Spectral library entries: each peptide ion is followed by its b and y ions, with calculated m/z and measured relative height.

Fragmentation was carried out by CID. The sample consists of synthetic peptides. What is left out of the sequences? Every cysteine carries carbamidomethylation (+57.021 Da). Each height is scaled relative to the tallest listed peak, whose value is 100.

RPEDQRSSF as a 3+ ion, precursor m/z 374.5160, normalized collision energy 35
(166.0863,23) y(1)+,(249.6190,3) b(4)++,(253.1183,4) y(2)+,(254.1611,20) b(2)+,(312.6586,6) y(5)++,(313.6483,11) b(5)++,
(340.1503,6) y(3)+,(383.2037,5) b(3)+,(391.6988,22) b(6)++,(435.2148,24) b(7)++,(478.7309,100) b(8)++,(496.2514,13) y(4)+,
(498.2307,7) b(4)+,(624.3100,2) y(5)+

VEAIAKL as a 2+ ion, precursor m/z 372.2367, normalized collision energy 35
(132.1019,5) y(1)+,(229.1183,57) b(2)+,(260.1969,2) y(2)+,(300.1554,10) b(3)+,(306.6894,5) b(6)++,(331.2340,8) y(3)+,
(413.2395,4) b(4)+,(444.3181,10) y(4)+,(484.2766,5) b(5)+,(515.3552,100) y(5)+,(612.3715,10) b(6)+,(644.3978,7) y(6)+

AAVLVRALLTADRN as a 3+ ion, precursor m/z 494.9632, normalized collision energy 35
(143.0815,2) b(2)+,(242.1499,18) b(3)+,(289.1619,28) y(2)+,(305.7054,2) b(6)++,(341.2239,8) b(7)++,(345.1825,26) y(6)++,
(355.2340,16) b(4)+,(397.7660,74) b(8)++,(401.7245,4) y(7)++,(404.1888,46) y(3)+,(437.2431,14) y(8)++,(454.3024,88) b(5)+,
(475.2259,78) y(4)+,(504.8318,26) b(10)++,(515.2936,12) y(9)++,(540.3504,24) b(11)++,(564.8278,58) y(10)++,(576.2736,82) y(5)+,
(597.8639,2) b(12)++,(610.4035,12) b(6)+,(621.3699,100) y(11)++,(670.9041,44) y(12)++,(675.9144,32) b(13)++,(681.4406,18) b(7)+,
(689.3577,58) y(6)+,(706.4226,6) y(13)++,(794.5247,28) b(8)+,(907.6088,14) b(9)+

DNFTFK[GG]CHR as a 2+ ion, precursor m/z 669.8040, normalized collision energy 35
(230.0771,13) b(2)+,(312.1779,14) y(2)+,(357.6768,2) y(4)++,(377.1456,10) b(3)+,(431.2111,13) y(5)++,(472.2085,61) y(3)+,
(478.1932,12) b(4)+,(481.7349,40) y(6)++,(555.2691,78) y(7)++,(582.7482,1) b(8)++,(612.2905,100) y(8)++,(625.2617,6) b(5)+,
(714.3464,63) y(4)+,(861.4148,67) y(5)+,(867.3995,9) b(6)+,(962.4625,58) y(6)+,(1027.4302,3) b(7)+,(1109.5309,7) y(7)+,
(1164.4891,16) b(8)+

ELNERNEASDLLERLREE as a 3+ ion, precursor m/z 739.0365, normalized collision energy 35
(351.6983,9) y(5)++,(416.2196,2) y(6)++,(433.2041,3) y(3)+,(472.7616,1) y(7)++,(529.3036,100) y(8)++,(546.2882,6) y(4)+,
(579.7547,2) b(10)++,(586.8171,4) y(9)++,(630.3331,4) y(10)++,(636.2968,2) b(11)++,(642.3206,5) b(5)+,(665.8517,20) y(11)++,
(692.8388,3) b(12)++,(702.3893,3) y(5)+,(730.3730,4) y(12)++,(756.3635,2) b(6)+,(757.3601,2) b(13)++,(787.3945,8) y(13)++,
(831.4319,3) y(6)+,(835.4106,8) b(14)++,(865.4450,4) y(14)++,(885.4061,9) b(7)+,(891.9527,3) b(15)++,(929.9663,2) y(15)++,
(944.5160,2) y(7)+,(956.4432,5) b(8)+,(970.0032,5) b(16)++,(986.9878,2) y(16)++,(1034.5245,5) b(17)++,(1043.4752,2) b(9)+,
(1057.6000,1) y(8)+,(1158.5022,32) b(10)+,(1271.5862,3) b(11)+,(1513.7129,2) b(13)+

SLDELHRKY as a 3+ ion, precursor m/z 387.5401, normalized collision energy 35
(182.0812,2) y(1)+,(201.1234,9) b(2)+,(358.7137,9) y(5)++,(423.2350,4) y(6)++,(480.7485,100) y(7)++,(490.2696,2) b(8)++,
(537.2905,8) y(8)++

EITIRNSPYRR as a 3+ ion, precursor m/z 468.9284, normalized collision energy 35
(175.1190,22) y(1)+,(243.1339,7) b(2)+,(296.1717,19) y(4)++,(331.2201,7) y(2)+,(339.6877,9) y(5)++,(396.7092,19) y(6)++,
(457.2657,72) b(4)+,(474.7597,3) y(7)++,(494.2834,7) y(3)+,(531.3018,19) y(8)++,(581.8256,100) y(9)++,(591.3362,14) y(4)+,
(613.3668,2) b(5)+,(615.8331,52) b(10)++,(638.3677,12) y(10)++,(678.3682,2) y(5)+,(727.4097,5) b(6)+,(814.4418,5) b(7)+

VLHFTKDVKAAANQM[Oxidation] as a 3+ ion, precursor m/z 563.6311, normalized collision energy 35
(166.0532,3) y(1)+,(175.6130,1) b(3)++,(213.1598,4) b(2)+,(294.1118,3) y(2)+,(350.2187,6) b(3)+,(363.7185,2) b(6)++,
(408.1548,3) y(3)+,(421.2320,3) b(7)++,(424.7184,2) y(8)++,(470.7662,5) b(8)++,(479.1919,6) y(4)+,(482.2318,6) y(9)++,
(497.2871,6) b(4)+,(534.8137,5) b(9)++,(546.2793,14) y(10)++,(550.2290,3) y(5)+,(570.3322,3) b(10)++,(596.8032,1) y(11)++,
(598.3348,3) b(5)+,(605.8508,18) b(11)++,(621.2661,3) y(6)+,(641.3693,18) b(12)++,(670.3373,10) y(12)++,(698.3908,25) b(13)++,
(726.4297,2) b(6)+,(738.8668,17) y(13)++,(749.3610,2) y(7)+,(762.4201,100) b(14)++,(795.4089,1) y(14)++,(841.4567,7) b(7)+,
(940.5251,3) b(8)+

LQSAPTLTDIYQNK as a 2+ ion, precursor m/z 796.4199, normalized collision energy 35
(242.1499,7) b(2)+,(261.1557,2) y(2)+,(329.1819,5) b(3)+,(389.2143,2) y(3)+,(400.2191,7) b(4)+,(552.2776,14) y(4)+,
(596.8140,7) y(10)++,(598.3195,1) b(6)+,(632.3326,3) y(11)++,(665.3617,6) y(5)+,(675.8486,5) y(12)++,(711.4036,5) b(7)+,
(739.8779,2) y(13)++,(780.3887,10) y(6)+,(881.4363,19) y(7)+,(927.4782,3) b(9)+,(994.5204,6) y(8)+,(1040.5623,5) b(10)+,
(1095.5681,3) y(9)+,(1192.6208,100) y(10)+,(1203.6256,2) b(11)+,(1263.6580,11) y(11)+,(1331.6842,2) b(12)+,(1350.6899,41) y(12)+

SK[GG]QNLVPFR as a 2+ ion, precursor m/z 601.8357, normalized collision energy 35
(175.1190,1) y(1)+,(322.1874,1) y(2)+,(330.1772,4) b(2)+,(419.2401,100) y(3)+,(458.2358,4) b(3)+,(518.3085,21) y(4)+,
(558.3196,3) y(8)++,(572.2787,5) b(4)+,(631.3926,4) y(5)+,(685.3628,11) b(5)+,(745.4355,7) y(6)+,(784.4312,65) b(6)+,
(873.4941,14) y(7)+,(1028.5524,3) b(8)+

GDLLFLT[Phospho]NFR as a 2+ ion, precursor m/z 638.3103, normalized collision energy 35
(286.1397,34) b(3)+,(322.1874,14) y(2)+,(399.2238,30) b(4)+,(436.2303,12) y(3)+,(439.2020,8) y(6)++,(495.7440,29) y(7)++,
(546.2922,32) b(5)+,(552.2861,27) y(8)++,(609.7996,62) y(9)++,(617.2443,60) y(4)+,(659.3763,21) b(6)+,(730.3284,44) y(5)+,
(840.3903,1) b(7)+,(877.3968,100) y(6)+,(954.4332,2) b(8)+,(990.4808,12) y(7)+,(1101.5016,6) b(9)+

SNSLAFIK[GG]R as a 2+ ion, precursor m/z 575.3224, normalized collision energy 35
(175.1190,6) y(1)+,(202.0822,9) b(2)+,(289.1143,13) b(3)+,(339.2083,3) y(4)++,(374.7269,6) y(5)++,(402.1983,7) b(4)+,
(417.2568,41) y(2)+,(431.2689,4) y(6)++,(473.2354,18) b(5)+,(474.7849,30) y(7)++,(488.2665,2) b(8)++,(530.3409,41) y(3)+,
(531.8063,13) y(8)++,(620.3038,7) b(6)+,(677.4093,89) y(4)+,(733.3879,7) b(7)+,(748.4464,100) y(5)+,(861.5305,22) y(6)+,
(948.5625,18) y(7)+,(975.5258,13) b(8)+

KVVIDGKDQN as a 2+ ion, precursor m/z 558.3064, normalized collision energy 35
(228.1707,7) b(2)+,(261.1194,4) y(2)+,(327.2391,25) b(3)+,(376.1463,6) y(3)+,(395.1905,7) y(7)++,(428.2504,7) b(8)++,
(440.3231,35) b(4)+,(444.7247,7) y(8)++,(492.2797,31) b(9)++,(494.2589,97) y(9)++,(504.2412,10) y(4)+,(561.2627,1) y(5)+,
(676.2897,56) y(6)+,(740.4665,8) b(7)+,(789.3737,65) y(7)+,(855.4935,17) b(8)+,(888.4421,100) y(8)+,(983.5520,6) b(9)+,
(987.5106,42) y(9)+